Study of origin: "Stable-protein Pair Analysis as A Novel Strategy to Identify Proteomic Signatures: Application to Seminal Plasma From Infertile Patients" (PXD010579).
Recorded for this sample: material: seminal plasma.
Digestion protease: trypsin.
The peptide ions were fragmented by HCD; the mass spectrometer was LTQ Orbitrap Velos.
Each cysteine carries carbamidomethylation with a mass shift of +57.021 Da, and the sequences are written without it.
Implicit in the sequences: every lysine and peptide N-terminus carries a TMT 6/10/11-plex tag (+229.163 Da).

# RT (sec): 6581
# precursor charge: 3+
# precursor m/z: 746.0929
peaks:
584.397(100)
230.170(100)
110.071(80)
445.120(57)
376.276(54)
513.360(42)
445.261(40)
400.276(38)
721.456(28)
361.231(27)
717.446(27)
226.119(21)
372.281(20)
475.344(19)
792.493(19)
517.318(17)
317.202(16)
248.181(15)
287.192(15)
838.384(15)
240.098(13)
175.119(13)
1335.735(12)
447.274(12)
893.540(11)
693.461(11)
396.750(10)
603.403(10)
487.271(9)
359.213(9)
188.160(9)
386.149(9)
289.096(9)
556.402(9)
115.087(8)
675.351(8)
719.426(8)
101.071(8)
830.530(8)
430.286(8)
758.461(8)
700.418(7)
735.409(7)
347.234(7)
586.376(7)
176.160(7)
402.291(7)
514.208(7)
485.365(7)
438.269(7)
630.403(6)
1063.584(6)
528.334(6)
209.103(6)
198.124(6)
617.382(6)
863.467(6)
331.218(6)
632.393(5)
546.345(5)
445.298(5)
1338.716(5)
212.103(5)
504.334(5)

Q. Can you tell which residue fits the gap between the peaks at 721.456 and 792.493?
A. The match is alanine (A): gap 71.037, residue mass 71.037.

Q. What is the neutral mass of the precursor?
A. With 1.00728 as the proton mass, (m/z − 1.00728) × 3 = 2235.257 Da.

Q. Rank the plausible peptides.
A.
- GIIAHATPQCQINQVK	high

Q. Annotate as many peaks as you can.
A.
imm. Q	101.071
imm. H	110.071
int. PQ-CO	198.124
int. AH	209.103
int. PQ	226.119
whole tag	230.170
b(1)+	287.192
int. QC	289.096
b(5)++	361.231
a(2)+	372.281
y(1)+	376.276
int. PQC	386.149
b(6)++	396.750
b(2)+	400.276
b(7)-H2O++	438.269
b(7)++	447.274
y(2)+	475.344
a(3)+	485.365
b(3)+	513.360
int. PQCQ	514.208
a(4)+	556.402
b(4)+	584.397
y(3)-NH3+	586.376
y(3)+	603.403
a(5)+	693.461
y(4)-NH3+	700.418
y(4)+	717.446
b(5)+	721.456
b(6)+	792.493
y(5)+	830.530
b(7)+	893.540

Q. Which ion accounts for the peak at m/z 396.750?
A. Peak m/z 396.750 -> b(6)++: the first 6 residues (GIIAHA), charge 2+.